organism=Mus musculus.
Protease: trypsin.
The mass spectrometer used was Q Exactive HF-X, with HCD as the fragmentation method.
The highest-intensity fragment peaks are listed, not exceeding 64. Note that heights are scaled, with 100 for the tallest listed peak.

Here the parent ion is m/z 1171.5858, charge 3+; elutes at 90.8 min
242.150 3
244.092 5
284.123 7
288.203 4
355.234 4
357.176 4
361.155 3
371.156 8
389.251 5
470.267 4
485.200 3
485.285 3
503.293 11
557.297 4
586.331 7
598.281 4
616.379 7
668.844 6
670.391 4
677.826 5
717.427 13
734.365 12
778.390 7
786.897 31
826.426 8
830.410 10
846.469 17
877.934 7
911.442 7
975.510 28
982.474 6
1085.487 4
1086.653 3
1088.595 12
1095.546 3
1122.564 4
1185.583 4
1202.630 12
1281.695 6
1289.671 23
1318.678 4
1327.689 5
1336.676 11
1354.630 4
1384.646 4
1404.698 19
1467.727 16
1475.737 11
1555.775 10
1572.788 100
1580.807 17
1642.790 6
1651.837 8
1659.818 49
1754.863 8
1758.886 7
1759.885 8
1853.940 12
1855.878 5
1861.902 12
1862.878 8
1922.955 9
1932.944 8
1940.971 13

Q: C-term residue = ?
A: Arginine, R.

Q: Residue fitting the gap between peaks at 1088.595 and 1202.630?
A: Gap 114.035: asparagine (N), residue mass 114.043.

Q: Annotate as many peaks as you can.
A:
288.20 → y2 +LR
389.25 → y3 +T
503.29 → y4 +N
616.38 → y5 +L
717.43 → y6 +T
846.47 → y7 +E
975.51 → y8 +E
1088.60 → y9 +L
1202.63 → y10 +N
1289.67 → y11 +S
1404.70 → y12 +D
1475.74 → y13 +A
1572.79 → y14 +P
786.90 → y14^2
1659.82 → y15 +S
830.41 → y15^2
1758.89 → y16 +V
1861.90 → y17 +C
1932.94 → y18 +A
355.23 → b3 +LLQ
470.27 → b4 +D
557.30 → b5 +S
1122.56 → b11
1336.68 → b13 +TL
668.84 → b13^2
1467.73 → b14 +M
734.37 → b14^2
1580.81 → b15 +I
1651.84 → b16 +A
826.43 → b16^2
1754.86 → b17 +C
877.93 → b17^2
1853.94 → b18 +V
1940.97 → b19 +S
485.29 → y4-H2O
1555.78 → y14-NH3
778.39 → y14-NH3^2
1642.79 → y15-NH3
1318.68 → b13-H2O
1922.96 → b19-H2O
242.15 → int LQ
244.09 → int QD
284.12 → int PAD
357.18 → int LQD
361.16 → int ACVS
371.16 → int SPAD
485.20 → int PADSN
598.28 → int PADSNL
1759.89 → y16+i

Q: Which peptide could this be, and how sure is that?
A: LLQDSLGGNSHTLMIACVSPADSNLEETLNTLR, firm, 99%

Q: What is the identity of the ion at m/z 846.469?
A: m/z 846.469 is due to y7, that is, the last 7 residues (ETLNTLR), charge 1+.

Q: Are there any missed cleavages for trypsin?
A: None were missed.